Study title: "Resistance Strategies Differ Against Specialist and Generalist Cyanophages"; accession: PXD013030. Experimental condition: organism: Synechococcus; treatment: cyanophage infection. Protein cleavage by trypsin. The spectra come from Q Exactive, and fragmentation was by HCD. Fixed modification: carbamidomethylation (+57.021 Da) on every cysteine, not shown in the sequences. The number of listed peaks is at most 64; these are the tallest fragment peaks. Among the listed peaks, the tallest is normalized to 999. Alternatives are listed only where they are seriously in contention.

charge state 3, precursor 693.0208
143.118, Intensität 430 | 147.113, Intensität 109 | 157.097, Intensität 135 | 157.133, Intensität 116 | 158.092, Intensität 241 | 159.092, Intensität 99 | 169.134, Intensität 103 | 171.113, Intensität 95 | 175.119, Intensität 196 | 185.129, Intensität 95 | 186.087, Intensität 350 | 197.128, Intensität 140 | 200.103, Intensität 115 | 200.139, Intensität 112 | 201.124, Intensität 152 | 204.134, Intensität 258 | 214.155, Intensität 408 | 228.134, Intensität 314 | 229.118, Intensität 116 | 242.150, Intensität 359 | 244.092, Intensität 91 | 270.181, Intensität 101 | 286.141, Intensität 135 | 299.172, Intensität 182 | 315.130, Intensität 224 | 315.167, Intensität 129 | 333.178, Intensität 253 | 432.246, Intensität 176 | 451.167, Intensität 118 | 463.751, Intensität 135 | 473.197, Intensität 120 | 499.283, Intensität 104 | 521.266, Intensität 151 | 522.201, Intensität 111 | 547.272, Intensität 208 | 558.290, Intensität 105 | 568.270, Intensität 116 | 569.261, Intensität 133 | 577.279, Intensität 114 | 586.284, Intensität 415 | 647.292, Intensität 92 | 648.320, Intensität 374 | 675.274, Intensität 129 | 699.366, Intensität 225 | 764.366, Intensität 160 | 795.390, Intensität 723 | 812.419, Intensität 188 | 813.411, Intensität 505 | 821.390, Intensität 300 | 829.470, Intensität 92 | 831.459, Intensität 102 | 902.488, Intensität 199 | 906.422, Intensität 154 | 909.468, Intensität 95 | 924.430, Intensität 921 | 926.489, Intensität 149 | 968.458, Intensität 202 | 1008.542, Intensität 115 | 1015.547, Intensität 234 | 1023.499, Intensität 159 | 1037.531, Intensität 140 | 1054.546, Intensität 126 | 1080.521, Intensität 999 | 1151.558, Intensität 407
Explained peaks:
147.113,y1 +K
204.134,y2 +G
333.178,y3 +E
432.246,y4 +V
547.272,y5 +D
648.320,y6 +T
795.390,y7 +F
924.430,y8 +E
1023.499,y9 +V
1080.521,y10 +G
1151.558,y11 +A
186.087,b2 +NA
315.130,b3 +E
473.197,b5 +TG
586.284,b6 +I
699.366,b7 +I
813.411,b8 +N
926.489,b9 +L
1054.546,b11 +AG
315.167,y3-H2O
906.422,y8-H2O
568.270,b6-H2O
569.261,b6-NH3
909.468,b9-NH3
1037.531,b11-NH3
158.092,a2
558.290,a6
143.118,int GI-CO
157.097,int GV
157.133,int LA-CO
171.113,int GI
185.129,int LA
200.139,int IN-CO
201.124,int VE-CO
228.134,int IN
229.118,int VE
242.150,int LAG
286.141,int GVE
299.172,int NLA
Sequence: NAETGIINLAGVEFTDVEGK (confidence 99%)
Molecular formula: C90H145N23O33
Precursor mass error: +1.5 ppm
Share of listed intensity explained: 73%
Cleavages seen: 17 of 19
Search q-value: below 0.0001
Observed mass: 2076.041 Da
Order taken from the database: N1-A2, T4-G5